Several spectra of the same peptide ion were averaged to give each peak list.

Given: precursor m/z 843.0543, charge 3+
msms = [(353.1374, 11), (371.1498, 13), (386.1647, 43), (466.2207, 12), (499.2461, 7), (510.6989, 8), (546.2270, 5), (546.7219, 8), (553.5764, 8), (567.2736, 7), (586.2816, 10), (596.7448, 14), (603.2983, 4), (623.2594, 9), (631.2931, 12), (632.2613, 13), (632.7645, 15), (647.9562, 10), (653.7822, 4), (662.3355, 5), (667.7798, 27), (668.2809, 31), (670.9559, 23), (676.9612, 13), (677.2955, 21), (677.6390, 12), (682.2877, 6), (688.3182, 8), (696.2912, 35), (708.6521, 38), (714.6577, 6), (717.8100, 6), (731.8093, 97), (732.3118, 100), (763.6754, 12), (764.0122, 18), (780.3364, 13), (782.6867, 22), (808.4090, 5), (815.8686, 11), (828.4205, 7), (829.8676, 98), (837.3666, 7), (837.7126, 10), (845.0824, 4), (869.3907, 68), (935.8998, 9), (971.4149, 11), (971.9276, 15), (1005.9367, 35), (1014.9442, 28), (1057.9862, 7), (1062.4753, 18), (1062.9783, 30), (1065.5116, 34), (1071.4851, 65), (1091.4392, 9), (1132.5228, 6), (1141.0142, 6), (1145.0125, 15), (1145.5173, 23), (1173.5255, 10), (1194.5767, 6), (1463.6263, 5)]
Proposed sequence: DQDGHGTHTAATAAGAPVPDASLFGY (prob. 0.99)
Calculated monoisotopic mass: 2526.1411 Da; Share of listed intensity explained: 76%; Backbone bonds with an ion: 15 of 25; Residues the ladder does not order: D1-A10, P19-D20
Marked peaks:
386.16 → y3
499.25 → y4
586.28 → y5
869.39 → y8
1065.51 → y10
510.70 → b10^2
1091.44 → b11
546.23 → b11^2
596.74 → b12^2
632.26 → b13^2
667.78 → b14^2
696.29 → b15^2
731.81 → b16^2
780.34 → b17^2
829.87 → b18^2
935.90 → b20^2
971.41 → b21^2
1014.94 → b22^2
1071.49 → b23^2
1145.01 → b24^2
1173.53 → b25^2
623.26 → b13-H2O^2
1005.94 → b22-H2O^2
1062.48 → b23-H2O^2
1062.98 → b23-NH3^2
837.37 → precursor-NH3^3
371.15 → int. PDAS
567.27 → int. PVPDAS
631.29 → int. PDASLF
632.76 → b13^2 iso1
668.28 → b14^2 iso1
732.31 → b16^2 iso1
837.71 → precursor-NH3^3 iso1
971.93 → b21^2 iso1
1145.52 → b24^2 iso1

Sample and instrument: This one is from Zea mays. Fragmentation method: CID.